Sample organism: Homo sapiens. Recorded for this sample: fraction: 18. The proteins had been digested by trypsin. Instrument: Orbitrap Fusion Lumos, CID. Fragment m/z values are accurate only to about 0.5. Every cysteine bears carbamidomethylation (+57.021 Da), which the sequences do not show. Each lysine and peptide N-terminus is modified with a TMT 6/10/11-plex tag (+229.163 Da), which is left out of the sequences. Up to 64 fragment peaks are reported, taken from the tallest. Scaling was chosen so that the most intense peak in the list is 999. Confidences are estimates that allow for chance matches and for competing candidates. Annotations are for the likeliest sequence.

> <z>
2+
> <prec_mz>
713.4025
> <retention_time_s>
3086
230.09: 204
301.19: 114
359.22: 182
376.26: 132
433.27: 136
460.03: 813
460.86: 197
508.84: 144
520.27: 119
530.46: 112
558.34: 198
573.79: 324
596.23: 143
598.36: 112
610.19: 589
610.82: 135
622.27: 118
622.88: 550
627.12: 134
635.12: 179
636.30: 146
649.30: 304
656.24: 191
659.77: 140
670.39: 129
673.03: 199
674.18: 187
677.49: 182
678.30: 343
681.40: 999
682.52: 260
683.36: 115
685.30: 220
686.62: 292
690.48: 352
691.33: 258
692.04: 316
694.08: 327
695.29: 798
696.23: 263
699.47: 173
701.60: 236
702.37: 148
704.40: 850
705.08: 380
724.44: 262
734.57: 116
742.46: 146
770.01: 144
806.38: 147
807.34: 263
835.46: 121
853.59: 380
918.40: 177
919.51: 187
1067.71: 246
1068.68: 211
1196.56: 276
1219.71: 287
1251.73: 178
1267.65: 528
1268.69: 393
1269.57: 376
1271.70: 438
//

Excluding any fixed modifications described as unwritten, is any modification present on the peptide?
Modifications to report: none.

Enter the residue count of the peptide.
Number of residues: 8.

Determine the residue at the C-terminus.
Lysine, written K.

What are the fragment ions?
376.26 [y1 +K], 433.27 [y2 +G], 596.23 [y3 +Y], 724.44 [y4 +Q], 853.59 [y5 +E], 1067.71 [y7 +TL], 359.22 [b1 +E], 835.46 [y5-18], 704.40 [prec-18^2+], 1068.68 [y7 isotope]

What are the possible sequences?
#1 ETLEQYGK [0.99]